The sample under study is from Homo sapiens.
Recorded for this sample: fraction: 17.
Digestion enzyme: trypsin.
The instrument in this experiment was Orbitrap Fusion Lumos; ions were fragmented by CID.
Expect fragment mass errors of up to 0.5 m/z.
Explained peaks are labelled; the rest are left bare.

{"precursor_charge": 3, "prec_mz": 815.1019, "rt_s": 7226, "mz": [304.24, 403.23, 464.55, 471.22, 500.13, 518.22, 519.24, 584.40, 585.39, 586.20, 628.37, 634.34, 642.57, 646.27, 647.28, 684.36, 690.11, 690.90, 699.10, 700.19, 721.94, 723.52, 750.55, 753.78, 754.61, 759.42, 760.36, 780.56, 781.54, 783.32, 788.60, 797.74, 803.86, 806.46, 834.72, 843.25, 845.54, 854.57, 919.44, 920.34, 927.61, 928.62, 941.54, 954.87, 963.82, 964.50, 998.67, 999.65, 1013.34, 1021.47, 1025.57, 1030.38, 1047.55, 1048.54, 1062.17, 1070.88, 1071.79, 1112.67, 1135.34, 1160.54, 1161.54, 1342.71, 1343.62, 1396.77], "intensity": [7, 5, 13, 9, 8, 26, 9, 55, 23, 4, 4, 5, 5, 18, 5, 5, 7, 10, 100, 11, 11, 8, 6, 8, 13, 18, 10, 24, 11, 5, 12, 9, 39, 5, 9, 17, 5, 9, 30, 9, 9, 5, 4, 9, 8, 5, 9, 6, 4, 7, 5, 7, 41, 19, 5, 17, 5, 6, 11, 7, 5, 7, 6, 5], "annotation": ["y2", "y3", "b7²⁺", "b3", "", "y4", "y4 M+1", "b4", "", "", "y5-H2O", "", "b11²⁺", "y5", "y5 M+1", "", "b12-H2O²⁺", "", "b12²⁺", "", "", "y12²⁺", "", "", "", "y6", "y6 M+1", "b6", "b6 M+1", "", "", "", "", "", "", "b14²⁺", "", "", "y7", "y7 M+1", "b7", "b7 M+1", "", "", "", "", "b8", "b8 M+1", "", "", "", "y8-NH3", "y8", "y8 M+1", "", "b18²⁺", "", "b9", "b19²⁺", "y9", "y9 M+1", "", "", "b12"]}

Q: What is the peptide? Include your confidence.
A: (tmt)-AVAIPVFANGNIQC(cam)LQDVER [0.99]

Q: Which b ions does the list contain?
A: b3, b4, b6, b7, b8, b9, b11, b12, b14, b18 and b19.